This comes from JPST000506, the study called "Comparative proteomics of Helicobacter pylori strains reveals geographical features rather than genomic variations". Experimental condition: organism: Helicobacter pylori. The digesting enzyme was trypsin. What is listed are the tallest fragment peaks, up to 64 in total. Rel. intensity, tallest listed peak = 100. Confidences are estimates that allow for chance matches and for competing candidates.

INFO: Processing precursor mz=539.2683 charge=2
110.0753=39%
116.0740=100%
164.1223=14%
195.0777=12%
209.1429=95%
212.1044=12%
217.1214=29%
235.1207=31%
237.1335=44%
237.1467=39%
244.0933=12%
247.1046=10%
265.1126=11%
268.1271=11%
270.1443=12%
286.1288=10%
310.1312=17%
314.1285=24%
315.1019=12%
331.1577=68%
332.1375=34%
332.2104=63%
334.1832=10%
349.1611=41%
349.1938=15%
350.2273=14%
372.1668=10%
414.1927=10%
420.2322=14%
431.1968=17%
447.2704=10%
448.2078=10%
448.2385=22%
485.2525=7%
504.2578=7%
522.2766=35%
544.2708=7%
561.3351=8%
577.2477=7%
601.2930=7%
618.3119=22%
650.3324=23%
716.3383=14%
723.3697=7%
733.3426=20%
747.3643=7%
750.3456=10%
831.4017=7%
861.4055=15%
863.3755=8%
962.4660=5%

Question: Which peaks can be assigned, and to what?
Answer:
y2+ +TP: 217.12
b2+ +NP: 212.10
b3+ +H: 349.16
b4+ +V: 448.24
b8+: 861.41
b9+ +T: 962.47
b2-NH3+: 195.08
b3-H2O+: 331.16
b3-NH3+: 332.14
b4-NH3+: 431.20
b7-NH3+: 716.34
int PHVL: 447.27

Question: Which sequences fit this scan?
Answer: NPHVLGDQTP
How sure: high

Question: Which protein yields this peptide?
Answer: KH domain-containing protein (F7209_06180, A0ABD6HJ67, Helicobacter pylori), residues 108 to 117 (not unique: other genes encoding it, 13).

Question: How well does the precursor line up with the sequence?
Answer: The calculated m/z comes out at 539.2698, for an error of -2.8 ppm.

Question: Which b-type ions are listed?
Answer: b2, b3, b4, b8 and b9.

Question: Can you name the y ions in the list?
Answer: y2.